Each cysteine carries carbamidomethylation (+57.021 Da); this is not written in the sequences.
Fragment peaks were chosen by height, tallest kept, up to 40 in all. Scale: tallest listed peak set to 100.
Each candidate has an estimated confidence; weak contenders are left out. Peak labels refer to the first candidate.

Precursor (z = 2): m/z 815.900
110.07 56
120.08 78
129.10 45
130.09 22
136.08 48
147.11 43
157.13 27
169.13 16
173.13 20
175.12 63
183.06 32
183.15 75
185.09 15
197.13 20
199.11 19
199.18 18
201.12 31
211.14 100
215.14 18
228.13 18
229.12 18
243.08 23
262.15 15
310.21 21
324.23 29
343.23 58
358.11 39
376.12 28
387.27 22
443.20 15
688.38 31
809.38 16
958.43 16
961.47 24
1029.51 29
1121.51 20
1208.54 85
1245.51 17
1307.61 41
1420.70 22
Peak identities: [(129.10, "y1-H2O"), (130.09, "y1-NH3"), (147.11, "y1"), (243.08, "b2-H2O"), (343.23, "y3"), (358.11, "b3-H2O"), (376.12, "b3"), (1029.51, "y9")]
Rank 1: EMDIIIDDDDLPVK (90%)
Chemical formula: C70H115N15O27S
Calculated monoisotopic mass: 1629.7808 Da
Intensity explained: 22%
Bonds covered: 4 of 13
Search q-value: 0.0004
Observed mass: 1629.785 Da
Order not fixed by the main ion series: E1-D3, I6-L11, P12-V13

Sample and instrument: Organisms in this study: Spodoptera frugiperda and Trichoplusia ni. Recorded for this sample: strain: Sf21; material: cells; extract: tryptic peptides, high pH reversed-phase prefractionated; method: MaxQuant Andromeda peak list, HCD FTMS. enzyme=trypsin. Fragment peaks have been charge-reduced to 1+ wherever their charge could be determined.